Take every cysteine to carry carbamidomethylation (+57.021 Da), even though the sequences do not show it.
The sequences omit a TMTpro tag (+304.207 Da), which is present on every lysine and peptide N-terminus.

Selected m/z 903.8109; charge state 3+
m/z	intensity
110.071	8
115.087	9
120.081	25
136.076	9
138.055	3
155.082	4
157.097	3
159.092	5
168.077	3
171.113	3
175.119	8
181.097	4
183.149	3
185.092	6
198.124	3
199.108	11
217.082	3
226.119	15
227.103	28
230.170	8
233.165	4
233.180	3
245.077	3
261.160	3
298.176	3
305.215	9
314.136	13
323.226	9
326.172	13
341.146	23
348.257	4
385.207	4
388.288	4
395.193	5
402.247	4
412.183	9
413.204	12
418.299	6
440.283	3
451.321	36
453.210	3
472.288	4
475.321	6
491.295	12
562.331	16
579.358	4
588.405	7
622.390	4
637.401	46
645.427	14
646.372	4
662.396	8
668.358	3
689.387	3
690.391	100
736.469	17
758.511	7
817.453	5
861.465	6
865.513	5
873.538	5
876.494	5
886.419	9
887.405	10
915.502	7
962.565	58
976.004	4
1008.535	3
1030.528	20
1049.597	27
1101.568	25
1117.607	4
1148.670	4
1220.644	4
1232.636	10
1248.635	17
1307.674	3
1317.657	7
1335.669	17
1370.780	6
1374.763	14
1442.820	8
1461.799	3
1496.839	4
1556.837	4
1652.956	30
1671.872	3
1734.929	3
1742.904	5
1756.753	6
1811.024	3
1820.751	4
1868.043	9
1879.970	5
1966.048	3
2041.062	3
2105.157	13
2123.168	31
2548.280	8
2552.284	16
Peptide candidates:
1) WAQPQDAFSPEVSPEVWK (0.99)
Mods: only the fixed ones; Elemental formula: C114[13C]14H187N25[15N]4O35; Monoisotopic mass: 2708.4095 Da; Mass error: +0.5 ppm; Explained intensity: 61%; Bond coverage: 15 of 17; Protein match: Acylglycerol kinase, mitochondrial (Agk, D3Z9L0); Organism: Rattus norvegicus; Termini: one end was not made by the enzyme
Explained peaks:
ion	m/z
imm F	120.08
int(SP-CO)	157.10
imm W	159.09
int(SP)	185.09
int(QP-CO)	198.12
int(PE-CO)	199.11
int(QP)	226.12
int(PE)	227.10
whole tag	305.22
int(SPE)	314.14
int(PEV)	326.17
int(PQD)	341.15
int(PQDA)	412.18
int(SPEV)	413.20
y1	451.32
b1	491.30
b2	562.33
y2	637.40
a3	662.40
b3	690.39
y3	736.47
y4	865.51
b5	915.50
y5	962.57
b6	1030.53
y6	1049.60
b7	1101.57
y7	1148.67
a8	1220.64
b8	1248.64
a9	1307.67
b9-H2O	1317.66
b9	1335.67
y9	1374.76
y10	1461.80

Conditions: Origin (species): Rattus norvegicus. Sample conditions: material: hippocampus; time: young adult (8 weeks old at start); tmt mix: ethanol gavage and water gavage rats; fraction: 2. Enzyme: trypsin. Analysis was carried out on Q Exactive HF.